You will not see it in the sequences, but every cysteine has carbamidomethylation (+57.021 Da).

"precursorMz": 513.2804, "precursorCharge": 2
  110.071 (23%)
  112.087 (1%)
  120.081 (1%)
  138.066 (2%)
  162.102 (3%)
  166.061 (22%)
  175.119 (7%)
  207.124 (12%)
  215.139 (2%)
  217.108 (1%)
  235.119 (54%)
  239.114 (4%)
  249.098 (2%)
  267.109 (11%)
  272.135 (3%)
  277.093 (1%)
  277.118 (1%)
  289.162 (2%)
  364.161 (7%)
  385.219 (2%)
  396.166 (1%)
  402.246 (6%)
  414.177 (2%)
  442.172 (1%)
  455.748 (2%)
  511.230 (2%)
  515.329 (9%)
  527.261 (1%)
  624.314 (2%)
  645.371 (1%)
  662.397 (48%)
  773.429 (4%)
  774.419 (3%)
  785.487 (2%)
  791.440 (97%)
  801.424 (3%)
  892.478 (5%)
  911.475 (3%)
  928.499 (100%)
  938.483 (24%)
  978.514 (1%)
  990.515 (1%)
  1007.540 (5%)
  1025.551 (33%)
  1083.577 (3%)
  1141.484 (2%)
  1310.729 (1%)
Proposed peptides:
1) PHEFILNR (confidence 0.99)
Modified residues: none; Molecular formula: C47H72N14O12; Error: +0.8 ppm; Explained intensity: 85%; Backbone bonds with an ion: 7 of 7; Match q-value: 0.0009; Measured neutral mass: 1024.546 Da
Explained peaks: immonium H 110.071 | immonium R-NH3 112.087 | immonium F 120.081 | y1 175.119 | a2 207.124 | b2-H2O 217.108 | b2 235.119 | HE-CO internal 239.114 | HE-H2O internal 249.098 | HE internal 267.109 | y2-NH3 272.135 | EF internal 277.118 | y2 289.162 | b3 364.161 | y3-NH3 385.219 | HEF-H2O internal 396.166 | y3 402.246 | HEF internal 414.177 | y7-H2O 2+ 455.748 | b4 511.230 | y4 515.329 | HEFI internal 527.261 | b5 624.314 | y5-NH3 645.371 | y5 662.397 | y6-H2O 773.429 | y6-NH3 774.419 | y6 791.440 | y7-NH3 911.475 | y7 928.499 | prec 1025.551

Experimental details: The sample was obtained from Nicotiana benthamiana. Conditions of this sample: material: leaf nuclear fractions and isolated Cajal bodies; extract: fluorescence-activated sorted nuclei and particles, crosslink reversed; method: label-free, Orbitrap Exploris 480, top20 HCD; pooled peak list. Enzyme: trypsin. Peaks come from MaxQuant's processed lists, in which most multiply charged fragments are given as 1+.